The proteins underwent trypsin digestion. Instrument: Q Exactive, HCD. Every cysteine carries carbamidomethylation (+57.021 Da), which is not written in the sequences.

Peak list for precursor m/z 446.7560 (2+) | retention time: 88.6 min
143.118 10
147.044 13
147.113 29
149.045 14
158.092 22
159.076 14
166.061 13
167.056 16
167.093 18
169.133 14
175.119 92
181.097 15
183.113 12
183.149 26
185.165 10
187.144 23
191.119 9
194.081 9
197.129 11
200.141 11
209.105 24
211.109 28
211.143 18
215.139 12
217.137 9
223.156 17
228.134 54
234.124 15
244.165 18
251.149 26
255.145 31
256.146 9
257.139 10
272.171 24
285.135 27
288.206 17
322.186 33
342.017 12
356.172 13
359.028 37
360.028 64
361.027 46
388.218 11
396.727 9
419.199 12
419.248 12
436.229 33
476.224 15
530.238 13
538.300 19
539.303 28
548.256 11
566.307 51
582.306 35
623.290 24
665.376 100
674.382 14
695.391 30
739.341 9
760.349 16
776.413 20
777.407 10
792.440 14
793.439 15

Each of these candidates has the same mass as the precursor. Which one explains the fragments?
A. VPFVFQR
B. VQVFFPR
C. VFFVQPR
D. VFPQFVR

B.

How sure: secure, 99%
Peaks accounted for: 665.376 (y5), 175.119 (y1), 228.134 (b2), 566.307 (y4), 255.145 (y2-NH3), 211.109 (b2-NH3), 272.171 (y2), 158.092 (y1-NH3), 776.413 (y6-NH3), 793.439 (y6), 200.141 (a2)